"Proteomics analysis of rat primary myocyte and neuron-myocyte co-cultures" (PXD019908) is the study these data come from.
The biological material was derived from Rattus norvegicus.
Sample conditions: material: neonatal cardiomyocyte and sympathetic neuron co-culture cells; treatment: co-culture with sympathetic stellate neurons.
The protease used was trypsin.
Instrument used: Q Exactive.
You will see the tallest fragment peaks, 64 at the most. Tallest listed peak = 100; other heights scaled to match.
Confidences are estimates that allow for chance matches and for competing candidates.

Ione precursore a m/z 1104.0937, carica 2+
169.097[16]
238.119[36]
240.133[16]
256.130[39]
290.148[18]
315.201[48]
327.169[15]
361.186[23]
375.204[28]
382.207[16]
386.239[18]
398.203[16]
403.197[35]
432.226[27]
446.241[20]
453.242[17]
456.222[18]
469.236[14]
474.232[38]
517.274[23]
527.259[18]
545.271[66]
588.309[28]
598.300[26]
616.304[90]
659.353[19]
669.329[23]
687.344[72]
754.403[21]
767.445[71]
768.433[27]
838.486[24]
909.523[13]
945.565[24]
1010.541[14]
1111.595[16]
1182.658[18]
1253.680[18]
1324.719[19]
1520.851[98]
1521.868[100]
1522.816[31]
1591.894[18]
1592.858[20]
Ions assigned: y3 = 315.201, y4 = 386.239, y9 = 767.445, y10 = 838.486, y11 = 909.523, y13 = 1111.595, y14 = 1182.658, y15 = 1253.680, y16 = 1324.719, y18 = 1520.851, y19 = 1591.894, b3 = 256.130, b4 = 403.197, b5 = 474.232, b6 = 545.271, b7 = 616.304, b8 = 687.344, b3-H2O = 238.119, b5-H2O = 456.222, b6-H2O = 527.259, b7-H2O = 598.300, b8-H2O = 669.329, a4 = 375.204, a5 = 446.241, a6 = 517.274, a7 = 588.309, a8 = 659.353, int AP = 169.097, int AAP = 240.133, int AFA = 290.148, int AFAA = 361.186, int PAAAA = 382.207, int PAAAAA = 453.242
Call: PSAFAAAAPVAAATTAAPAAAAAPAK, probability 98%
Modified residues: none | Precursor mass error: -0.8 ppm | Backbone bonds with an ion: 15 of 25 | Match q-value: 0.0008 | Order taken from the database: P1-A3, P9-V10, P18-A22, P24-K26